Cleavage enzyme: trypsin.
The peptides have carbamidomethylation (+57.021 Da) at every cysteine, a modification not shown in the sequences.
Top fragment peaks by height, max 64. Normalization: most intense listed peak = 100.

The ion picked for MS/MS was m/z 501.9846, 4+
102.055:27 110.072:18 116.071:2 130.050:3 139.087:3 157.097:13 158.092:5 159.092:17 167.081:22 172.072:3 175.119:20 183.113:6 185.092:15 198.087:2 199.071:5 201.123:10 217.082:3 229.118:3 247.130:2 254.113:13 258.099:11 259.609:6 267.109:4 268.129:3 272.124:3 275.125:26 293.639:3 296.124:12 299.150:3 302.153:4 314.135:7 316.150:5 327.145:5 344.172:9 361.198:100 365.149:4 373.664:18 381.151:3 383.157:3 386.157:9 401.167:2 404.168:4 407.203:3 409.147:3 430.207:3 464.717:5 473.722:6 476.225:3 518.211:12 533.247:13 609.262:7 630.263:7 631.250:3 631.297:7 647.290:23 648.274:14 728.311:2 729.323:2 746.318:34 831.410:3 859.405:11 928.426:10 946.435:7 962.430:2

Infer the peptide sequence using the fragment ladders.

The precursor is at m/z 501.9846, its charge is 4+, and its neutral mass is 2003.909 Da.

From a start of water plus a proton (19.018), the y ions read from the C-terminal end:
y1 175.119: +156.101 = R
y2 361.198: +186.079 = W
y3 476.225: +115.027 = D
y4 533.247: +57.022 = G
y5 647.290: +114.043 = N
y ion 962.430: +315.140 = a gap that may be E + W (this step gives no order)
From the end of the y ladder to the whole peptide (MH+): 1042.49 = an unassigned stretch

Starting from a proton (1.007), the b series reads from the N-terminus:
b2 275.125: +274.118 = maybe H + H
b3 404.168: +129.043 = E
b4 518.211: +114.043 = N
b5 631.297: +113.086 = L/I
b6 746.318: +115.021 = D
b7 859.405: +113.087 = L/I
b8 946.435: +87.030 = S

The complement of y 962.430 lies 97.06 from b 946.435: P

Sequence with mass gaps: [274.118]ENLDLSP[315.140]NGDWR. Mass does not tell L from I, so L stands for either.

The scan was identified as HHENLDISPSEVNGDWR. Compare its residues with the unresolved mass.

274.118 Da is HH, whose residues add up to 274.118.
315.140 Da is SEV, whose residues add up to 315.143.
Calculated mass 2003.909 Da; observed 2003.909 Da.

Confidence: firm
Assigned peaks: imm. E = 102.06, imm. H = 110.07, int. SP-CO = 157.10, y1-NH3 = 158.09, imm. W = 159.09, int. SP-H2O = 167.08, int. NG = 172.07, y1 = 175.12, int. IS-H2O = 183.11, int. SP = 185.09, int. SE-H2O = 199.07, int. IS = 201.12, int. SE = 217.08, int. LD = 229.12, a2 = 247.13, int. SPS-H2O = 254.11, b4²⁺ = 259.61, int. HE = 267.11, int. SPS = 272.12, b2 = 275.13, int. PSE-H2O = 296.12, int. PSE = 314.14, b5²⁺ = 316.15, y2-NH3 = 344.17, y2 = 361.20, b6-NH3²⁺ = 365.15, b6²⁺ = 373.66, int. HEN = 381.15, b3-H2O = 386.16, int. SPSE = 401.17, b3 = 404.17, b7²⁺ = 430.21, b8-H2O²⁺ = 464.72, b8²⁺ = 473.72, y3 = 476.23, b4 = 518.21, y4 = 533.25, y5-NH3 = 630.26, b5 = 631.30, y5 = 647.29, b6-H2O = 728.31, b6 = 746.32, a7 = 831.41, b7 = 859.41, b8-H2O = 928.43, b8 = 946.44, y8 = 962.43